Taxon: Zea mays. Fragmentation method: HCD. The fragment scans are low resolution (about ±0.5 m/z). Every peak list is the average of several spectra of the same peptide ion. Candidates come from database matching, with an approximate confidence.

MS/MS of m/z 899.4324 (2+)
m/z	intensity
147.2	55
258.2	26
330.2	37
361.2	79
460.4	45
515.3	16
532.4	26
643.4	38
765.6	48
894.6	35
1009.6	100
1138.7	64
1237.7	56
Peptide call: VDMSEVQDEFSAVITK
Assignment confidence: strong
Alternatives: none in contention
Elemental formula: C77H124N18O29S
Theoretical neutral mass: 1796.8502 Da
Backbone bonds with an ion: 6 of 15
Residues whose order the peaks leave open: V1-Q7, F10-A12, I14-T15
Ion assignments: 147.2 is y1, 361.2 is y3, 460.4 is y4, 643.4 is b6-H2O, 765.6 is y7, 894.6 is y8, 1009.6 is y9